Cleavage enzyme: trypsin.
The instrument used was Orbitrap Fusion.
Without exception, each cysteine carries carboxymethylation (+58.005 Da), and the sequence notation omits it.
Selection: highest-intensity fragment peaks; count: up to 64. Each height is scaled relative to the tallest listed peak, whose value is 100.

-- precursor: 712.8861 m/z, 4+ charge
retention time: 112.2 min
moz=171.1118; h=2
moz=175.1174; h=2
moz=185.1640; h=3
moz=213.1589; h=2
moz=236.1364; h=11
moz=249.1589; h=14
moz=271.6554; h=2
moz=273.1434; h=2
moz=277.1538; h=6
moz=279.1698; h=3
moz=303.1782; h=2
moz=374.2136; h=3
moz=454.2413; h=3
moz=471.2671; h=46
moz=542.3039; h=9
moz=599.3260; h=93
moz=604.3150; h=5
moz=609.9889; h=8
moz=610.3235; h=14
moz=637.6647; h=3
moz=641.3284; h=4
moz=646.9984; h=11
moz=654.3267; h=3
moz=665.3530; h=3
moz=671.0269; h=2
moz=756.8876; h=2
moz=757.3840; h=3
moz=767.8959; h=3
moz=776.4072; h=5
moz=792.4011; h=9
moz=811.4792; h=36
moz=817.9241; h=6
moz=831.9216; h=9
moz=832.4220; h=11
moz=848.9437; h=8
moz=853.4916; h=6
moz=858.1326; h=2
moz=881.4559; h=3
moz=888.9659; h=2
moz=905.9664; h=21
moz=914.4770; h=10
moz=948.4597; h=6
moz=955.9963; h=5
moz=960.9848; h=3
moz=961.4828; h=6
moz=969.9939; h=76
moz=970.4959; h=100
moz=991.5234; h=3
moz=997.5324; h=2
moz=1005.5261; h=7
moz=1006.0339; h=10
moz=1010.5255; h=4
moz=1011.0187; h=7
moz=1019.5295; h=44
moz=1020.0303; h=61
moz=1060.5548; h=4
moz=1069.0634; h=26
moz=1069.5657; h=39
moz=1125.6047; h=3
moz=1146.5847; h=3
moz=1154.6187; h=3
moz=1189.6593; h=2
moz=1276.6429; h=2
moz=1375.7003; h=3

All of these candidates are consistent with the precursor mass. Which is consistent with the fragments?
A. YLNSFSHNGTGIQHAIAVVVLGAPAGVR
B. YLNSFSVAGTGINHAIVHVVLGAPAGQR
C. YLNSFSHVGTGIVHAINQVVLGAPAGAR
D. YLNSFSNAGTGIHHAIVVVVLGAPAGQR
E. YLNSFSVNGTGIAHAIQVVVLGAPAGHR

C: YLNSFSHVGTGIVHAINQVVLGAPAGAR.

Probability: 99%
Assigned peaks:
- 970.4959: b18^2 iso1
- 599.3260: y7
- 969.9939: b18^2
- 1020.0303: b19^2 iso1
- 471.2671: y5
- 1019.5295: b19^2
- 1069.5657: b20^2 iso1
- 811.4792: y9
- 1069.0634: b20^2
- 905.9664: b17^2
- 249.1589: a2
- 236.1364: y5^2
- 646.9984: b18^3
- 792.4011: b15^2
- 542.3039: y6
- 848.9437: b16^2
- 1011.0187: b19-NH3^2
- 277.1538: b2
- 948.4597: b8
- 961.4828: b18-NH3^2
- 604.3150: b17^3
- 1060.5548: b20-NH3^2
- 1010.5255: b19-H2O^2
- 185.1640: IV-CO internal
- 1375.7003: b13
- 1125.6047: b21^2
- 757.3840: b14^2 iso1
- 454.2413: y5-NH3
- 960.9848: b18-H2O^2
- 374.2136: y4
- 175.1174: y1
- 271.6554: y6^2
- 756.8876: b14^2
- 1276.6429: b12
- 858.1326: y26^3
- 213.1589: IV internal
- 303.1782: y3
- 171.1118: GI internal